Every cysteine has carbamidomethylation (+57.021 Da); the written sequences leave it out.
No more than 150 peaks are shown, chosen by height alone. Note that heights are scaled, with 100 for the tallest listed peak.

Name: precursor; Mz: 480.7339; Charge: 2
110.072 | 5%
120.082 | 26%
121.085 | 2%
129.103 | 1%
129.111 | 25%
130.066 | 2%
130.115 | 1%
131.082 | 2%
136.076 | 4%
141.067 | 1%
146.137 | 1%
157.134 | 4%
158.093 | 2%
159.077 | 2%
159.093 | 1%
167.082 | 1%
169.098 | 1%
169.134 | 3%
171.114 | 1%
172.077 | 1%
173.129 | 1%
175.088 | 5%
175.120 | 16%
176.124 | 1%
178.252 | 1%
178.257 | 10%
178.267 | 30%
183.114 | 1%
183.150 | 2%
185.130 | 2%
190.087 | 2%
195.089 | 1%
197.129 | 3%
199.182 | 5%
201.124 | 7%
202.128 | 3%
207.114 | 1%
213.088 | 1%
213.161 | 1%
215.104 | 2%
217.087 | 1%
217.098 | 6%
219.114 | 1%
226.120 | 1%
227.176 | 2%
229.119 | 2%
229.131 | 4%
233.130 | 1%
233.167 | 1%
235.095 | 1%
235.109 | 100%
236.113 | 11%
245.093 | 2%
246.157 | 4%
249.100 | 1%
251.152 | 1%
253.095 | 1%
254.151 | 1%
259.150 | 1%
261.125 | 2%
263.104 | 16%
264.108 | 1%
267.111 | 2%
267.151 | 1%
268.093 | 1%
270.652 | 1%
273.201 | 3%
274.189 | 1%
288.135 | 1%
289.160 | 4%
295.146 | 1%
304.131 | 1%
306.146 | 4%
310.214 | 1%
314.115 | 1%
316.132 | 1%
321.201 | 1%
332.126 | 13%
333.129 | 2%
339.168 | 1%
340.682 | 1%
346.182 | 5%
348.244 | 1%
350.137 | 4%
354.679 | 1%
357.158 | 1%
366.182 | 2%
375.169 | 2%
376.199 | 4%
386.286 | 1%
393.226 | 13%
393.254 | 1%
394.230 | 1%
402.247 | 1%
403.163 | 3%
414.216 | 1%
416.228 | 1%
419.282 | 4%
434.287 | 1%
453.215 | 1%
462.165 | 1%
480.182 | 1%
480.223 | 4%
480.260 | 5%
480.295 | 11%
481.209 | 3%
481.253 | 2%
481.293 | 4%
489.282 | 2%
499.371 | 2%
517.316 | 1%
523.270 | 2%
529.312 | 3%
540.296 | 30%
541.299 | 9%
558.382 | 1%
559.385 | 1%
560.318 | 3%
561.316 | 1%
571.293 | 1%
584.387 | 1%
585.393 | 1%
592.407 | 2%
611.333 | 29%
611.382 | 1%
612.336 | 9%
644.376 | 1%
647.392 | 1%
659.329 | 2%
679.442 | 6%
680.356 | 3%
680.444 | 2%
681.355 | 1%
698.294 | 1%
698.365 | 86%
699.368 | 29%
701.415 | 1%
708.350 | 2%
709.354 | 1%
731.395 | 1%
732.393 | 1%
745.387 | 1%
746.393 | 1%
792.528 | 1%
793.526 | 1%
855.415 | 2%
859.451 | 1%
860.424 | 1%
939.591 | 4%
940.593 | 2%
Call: DFSAFFAR - firm
Formula: C46H61N11O12; Theoretical neutral mass: 959.4501 Da; Precursor error: +3.3 ppm; Explained intensity: 63%; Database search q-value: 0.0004; Species: Rhizobium etli; Precursor neutral mass: 959.453 Da
Fragment annotation: y(1) 175.12 | y(2) 246.16 | y(3) 393.23 | y(4) 540.30 | y(4)^2 270.65 | y(5) 611.33 | y(6) 698.37 | b(2) 263.10 | b(3) 350.14 | y(1)-NH3 158.09 | y(2)-NH3 229.13 | y(3)-NH3 376.20 | y(4)-NH3 523.27 | y(6)-H2O 680.36 | y(6)-H2O^2 340.68 | y(7)-H2O^2 414.22 | b(2)-H2O 245.09 | b(3)-H2O 332.13 | b(4)-H2O 403.16 | a(2) 235.11 | int. SA-CO 131.08 | int. SA-H2O 141.07 | int. SA 159.08 | int. AF 219.11 | int. FF-CO 267.15 | int. FSA-H2O 288.14 | int. FF 295.15 | int. FSA 306.15 | int. AFF 366.18 | int. FSAF 453.22 | F immonium 120.08 | F immonium+i 121.09 | y(1)+i 176.12 | a(2)+i 236.11 | b(2)+i 264.11 | b(3)-H2O+i 333.13 | y(3)+i 394.23 | y(4)+i 541.30 | y(5)+i 612.34 | y(6)-H2O+i 681.36 | y(6)+i 699.37

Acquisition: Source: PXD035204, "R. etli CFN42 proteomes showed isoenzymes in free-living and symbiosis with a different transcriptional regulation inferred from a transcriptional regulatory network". Species of origin: Rhizobium etli CFN 42. Protease used: trypsin. Instrument: LTQ (fragmentation by HCD).